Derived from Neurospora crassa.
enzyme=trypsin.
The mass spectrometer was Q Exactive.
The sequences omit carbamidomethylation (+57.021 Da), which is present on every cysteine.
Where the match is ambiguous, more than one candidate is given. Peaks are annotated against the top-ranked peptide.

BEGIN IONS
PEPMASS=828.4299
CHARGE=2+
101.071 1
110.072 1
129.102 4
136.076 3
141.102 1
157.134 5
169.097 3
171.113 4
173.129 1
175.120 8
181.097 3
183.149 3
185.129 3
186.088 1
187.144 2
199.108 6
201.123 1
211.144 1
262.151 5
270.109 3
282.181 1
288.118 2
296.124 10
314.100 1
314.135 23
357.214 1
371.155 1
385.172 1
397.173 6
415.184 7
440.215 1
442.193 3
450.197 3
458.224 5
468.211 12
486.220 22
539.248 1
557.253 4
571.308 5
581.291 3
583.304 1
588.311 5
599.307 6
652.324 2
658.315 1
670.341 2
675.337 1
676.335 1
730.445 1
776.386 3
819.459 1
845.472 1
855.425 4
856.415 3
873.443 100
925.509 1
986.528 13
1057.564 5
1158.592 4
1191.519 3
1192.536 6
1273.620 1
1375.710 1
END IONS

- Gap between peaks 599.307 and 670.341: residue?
  For a gap of 71.034, the match is alanine (A), with residue mass 71.037.

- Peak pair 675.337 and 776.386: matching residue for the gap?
  The match is threonine (T): gap 101.049, residue mass 101.048.

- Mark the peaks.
  175.120 is y(1) | 262.151 is y(2) | 588.311 is y(6) | 675.337 is y(7) | 776.386 is y(8) | 873.443 is y(9) | 986.528 is y(10) | 1057.564 is y(11) | 185.129 is b(2) | 282.181 is b(3) | 599.307 is b(6) | 670.341 is b(7) | 658.315 is y(7)-17 | 855.425 is y(9)-18 | 856.415 is y(9)-17 | 581.291 is b(6)-18 | 652.324 is b(7)-18 | 157.134 is a(2) | 571.308 is a(6) | 171.113 is internal-PT-28 | 181.097 is internal-PT-18 | 183.149 is internal-IP-28 | 199.108 is internal-PT | 211.144 is internal-IP | 270.109 is internal-DTA-18 | 288.118 is internal-DTA | 296.124 is internal-PTD-18 | 314.135 is internal-PTD | 415.184 is internal-PTDT | 486.220 is internal-PTDTA

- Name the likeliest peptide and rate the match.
    AIPTDTAIPTSPSAASR [very high]

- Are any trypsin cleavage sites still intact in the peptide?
  It has none.